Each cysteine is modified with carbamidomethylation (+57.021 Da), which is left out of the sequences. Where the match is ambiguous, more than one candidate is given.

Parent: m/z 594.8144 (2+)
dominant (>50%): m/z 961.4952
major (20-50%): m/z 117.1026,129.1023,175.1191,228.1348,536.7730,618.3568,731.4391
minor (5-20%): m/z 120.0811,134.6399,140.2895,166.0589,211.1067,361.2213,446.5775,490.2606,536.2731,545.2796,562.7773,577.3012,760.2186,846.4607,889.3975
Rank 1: VQDDIKESVR, very high
PTMs: none
Molecular formula: C49H85N15O19
Calculated mass: 1187.6146 Da
Explained intensity: 68%
Protein match: Proteasome adapter and scaffold protein ECM29 (ECPAS, Q5VYK3)
Position in protein: 1212-1221
Organism: Homo sapiens
Neutral mass: 1187.614 Da
Peak identities: 961.4952: y8 | 618.3568: y5 | 536.7730: y9-NH3++ | 731.4391: y6 | 175.1191: y1 | 228.1348: b2 | 846.4607: y7 | 545.2796: y9++ | 536.2731: y9-H2O++ | 490.2606: y4 | 211.1067: b2-NH3 | 361.2213: y3

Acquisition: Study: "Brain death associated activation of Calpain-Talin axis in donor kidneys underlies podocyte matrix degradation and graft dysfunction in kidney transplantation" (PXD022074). The origin of the sample is Homo sapiens. The sample: run type: fraction series; material: kidney cortex biopsy, pooled; fraction: gel slice 05. Protein cleavage by trypsin. Instrument for these spectra: Q Exactive HF.